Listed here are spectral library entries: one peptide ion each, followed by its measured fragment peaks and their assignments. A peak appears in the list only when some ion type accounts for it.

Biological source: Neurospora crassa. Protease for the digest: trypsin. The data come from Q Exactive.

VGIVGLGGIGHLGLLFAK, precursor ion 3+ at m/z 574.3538
110.072(15) H immonium;
120.081(100) F immonium;
129.103(53) a_2;
130.087(29) y_1-NH3;
143.118(53) int. GI-CO;
147.113(40) y_1;
157.098(25) b_2;
171.114(23) int. GI;
183.113(7) y_3 2+;
185.166(28) int. IV-CO;
195.089(4) int. GH;
200.139(16) y_2-H2O;
201.124(7) y_2-NH3;
213.161(4) int. IV;
218.151(39) y_2;
228.135(10) int. GLG;
233.166(3) int. LF-CO;
242.186(3) a_3;
251.151(3) int. HL;
261.160(3) int. LF;
270.182(54) b_3;
284.197(11) int. LGL;
285.157(23) int. GLGG;
308.174(7) int. IGH;
327.204(9) int. GIVG;
365.223(22) y_3;
449.779(8) y_8 2+;
450.282(9) y_8 2+ M+1;
478.293(25) y_4;
591.857(23) y_12 2+;
648.407(41) y_6;
676.908(16) y_14 2+;
677.413(18) y_14 2+ M+1;
726.430(7) y_15 2+;
761.491(25) y_7;
898.550(14) y_8;
955.577(32) y_9;
1068.651(3) y_10;
1125.679(6) y_11;
1182.706(13) y_12
Match probability: 0.99

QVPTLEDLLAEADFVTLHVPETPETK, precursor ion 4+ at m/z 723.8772
101.071(4) a_1;
102.056(18) E immonium;
110.072(24) H immonium;
120.081(50) F immonium;
129.103(26) y_1-H2O;
130.087(9) y_1-NH3;
147.113(19) y_1;
157.134(10) int. LA-CO;
171.113(10) int. PT-CO;
173.093(20) int. AE-CO;
181.098(11) int. PT-H2O;
183.113(29) int. VT-H2O;
185.129(14) int. LA;
187.144(7) int. TL-CO;
199.109(28) int. PT;
200.140(46) a_2;
201.087(24) int. AE;
201.124(14) int. VT;
209.140(8) int. HV-CO;
210.124(8) b_2-H2O;
215.139(8) int. TL;
227.103(38) int. PE;
228.135(16) b_2;
229.120(4) y_4-NH3 2+;
230.150(8) y_2-H2O;
237.135(11) int. HV;
243.135(9) int. LE;
245.077(11) int. ED;
247.144(4) int. FV;
248.161(37) y_2;
310.140(8) int. PET-H2O;
314.172(4) int. LAE;
328.151(14) int. PET;
334.140(8) int. ADF;
352.199(13) int. TLH;
387.152(4) int. AEAD;
409.207(4) b_4-NH3;
441.238(23) int. PTLE;
451.268(9) int. VTLH;
456.246(8) y_4-H2O;
474.257(54) y_4;
519.265(7) y_9 2+;
521.309(7) b_5-H2O;
556.263(65) int. PTLED;
575.302(20) y_5;
651.335(8) b_6-NH3;
668.352(4) b_6;
669.351(15) int. PTLEDL;
675.864(4) y_12 2+;
749.399(8) y_13 2+;
765.380(31) b_7-H2O;
783.391(37) b_7;
801.400(100) y_7;
842.426(11) y_15 2+;
878.473(18) b_8-H2O;
879.459(8) b_8-NH3;
883.456(8) y_8-NH3;
896.475(28) b_8;
900.471(27) y_8;
942.466(11) y_17 2+;
1037.534(21) y_9;
1150.600(4) y_10;
1251.664(12) y_11
Match probability: 0.99